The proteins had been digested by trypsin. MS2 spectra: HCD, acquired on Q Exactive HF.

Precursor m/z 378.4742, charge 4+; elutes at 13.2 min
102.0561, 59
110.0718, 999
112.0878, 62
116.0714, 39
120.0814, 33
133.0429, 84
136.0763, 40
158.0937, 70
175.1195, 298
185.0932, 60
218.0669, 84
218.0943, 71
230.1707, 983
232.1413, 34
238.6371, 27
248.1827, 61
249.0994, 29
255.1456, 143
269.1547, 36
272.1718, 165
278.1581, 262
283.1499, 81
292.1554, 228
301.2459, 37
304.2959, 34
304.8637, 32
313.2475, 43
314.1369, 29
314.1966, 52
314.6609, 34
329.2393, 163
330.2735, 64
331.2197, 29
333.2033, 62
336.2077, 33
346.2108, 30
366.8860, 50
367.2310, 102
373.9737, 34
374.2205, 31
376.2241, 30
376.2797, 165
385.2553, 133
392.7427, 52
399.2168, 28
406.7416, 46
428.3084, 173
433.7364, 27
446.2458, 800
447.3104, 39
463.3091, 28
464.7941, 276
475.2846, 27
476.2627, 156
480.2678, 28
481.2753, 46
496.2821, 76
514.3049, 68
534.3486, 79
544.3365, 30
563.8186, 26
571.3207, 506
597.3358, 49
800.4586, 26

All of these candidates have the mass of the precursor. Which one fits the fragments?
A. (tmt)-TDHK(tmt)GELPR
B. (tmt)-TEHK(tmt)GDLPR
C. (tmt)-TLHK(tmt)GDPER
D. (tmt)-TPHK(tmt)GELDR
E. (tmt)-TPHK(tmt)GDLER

Option A.

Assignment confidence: 0.99
Ion assignments: 110.0718: imm(H), 230.1707: cleaved tag, 446.2458: b2, 571.3207: y5, 175.1195: y1, 464.7941: y6²⁺, 292.1554: b3²⁺, 272.1718: y2, 255.1456: y2-NH3, 385.2553: y3, 283.1499: b3-H2O²⁺, 496.2821: y4-H2O, 158.0937: y1-NH3, 514.3049: y4, 333.2033: b5³⁺, 112.0878: imm(R-NH3), 102.0561: imm(E), 314.1966: b4³⁺, 373.9737: prec-H2O⁴⁺, 374.2205: prec-NH3⁴⁺, 331.2197: b1, 563.8186: b6²⁺